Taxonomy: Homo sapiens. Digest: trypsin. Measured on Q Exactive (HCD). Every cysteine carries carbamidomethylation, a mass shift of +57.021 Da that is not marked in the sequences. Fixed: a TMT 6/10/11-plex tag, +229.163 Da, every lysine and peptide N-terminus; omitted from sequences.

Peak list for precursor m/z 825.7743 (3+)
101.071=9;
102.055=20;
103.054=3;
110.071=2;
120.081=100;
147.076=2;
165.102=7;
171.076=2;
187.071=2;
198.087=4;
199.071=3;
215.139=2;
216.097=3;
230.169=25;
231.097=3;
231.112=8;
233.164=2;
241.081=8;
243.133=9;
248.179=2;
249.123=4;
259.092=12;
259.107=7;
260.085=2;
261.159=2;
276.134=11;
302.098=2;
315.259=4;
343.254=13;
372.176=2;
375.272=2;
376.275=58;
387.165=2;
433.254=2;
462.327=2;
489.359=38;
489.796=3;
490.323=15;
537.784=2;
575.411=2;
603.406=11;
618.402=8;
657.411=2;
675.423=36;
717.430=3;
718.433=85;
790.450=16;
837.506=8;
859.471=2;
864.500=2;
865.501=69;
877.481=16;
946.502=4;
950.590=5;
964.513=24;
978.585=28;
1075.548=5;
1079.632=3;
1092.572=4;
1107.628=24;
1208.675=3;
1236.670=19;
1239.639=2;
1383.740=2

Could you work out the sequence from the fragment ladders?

The 3+ precursor ion, m/z 825.7743, has neutral mass 2474.301 Da.

y series, reading in from the C-terminus, initial value water plus a proton (19.018):
y1 376.275: +357.257 = K(+229.16)
y2 489.359: +113.084 = L/I
y3 618.402: +129.043 = E
y4 675.423: +57.021 = G
y5 790.450: +115.027 = D
y6 877.481: +87.031 = S
y7 964.513: +87.032 = S
y8 1092.572: +128.059 = Q
y9 1239.639: +147.067 = F
The whole peptide (MH+) lies 1235.67 above the last y ion, matching a gap, left open

b series | from N-terminus | start H+ (1.007):
b1 343.254: +342.247 = L/I with the terminal +229.16
b2 490.323: +147.069 = F
b3 603.406: +113.083 = L/I
b4 718.433: +115.027 = D
b5 865.501: +147.068 = F
b6 978.585: +113.084 = L/I
b7 1107.628: +129.043 = E
b8 1236.670: +129.042 = E
b9 1383.740: +147.070 = F

The peptide assignment is LFLDFLEEFQSSDGEIK, for which the calculated mass is 2474.299 Da. The mass differences alone cannot distinguish L from I.

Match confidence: 99%
Marked peaks:
120.081,immonium F
718.433,b4
865.501,b5
376.275,y1
489.359,y2
675.423,y4
978.585,b6
230.169,whole tag
964.513,y7
1107.628,b7
102.055,immonium E
1236.670,b8
877.481,y6
790.450,y5
490.323,b2
343.254,b1
259.092,internal EE
603.406,b3
276.134,internal FQ
101.071,immonium Q
243.133,internal LE
837.506,a5
241.081,internal EE-H2O
618.402,y3
1075.548,y8-NH3
950.590,a6
315.259,a1
946.502,y7-H2O
198.087,internal QS-H2O
1092.572,y8
1208.675,a8
1079.632,a7
216.097,internal QS
231.097,internal EE-CO
187.071,internal GE
1383.740,b9
302.098,internal DGE
575.411,a3
462.327,a2
372.176,internal LEE
215.139,internal LE-CO
261.159,internal FL
1239.639,y9
233.164,internal FL-CO
537.784,y8-H2O(2+)
859.471,y6-H2O
260.085,internal SDG
657.411,y4-H2O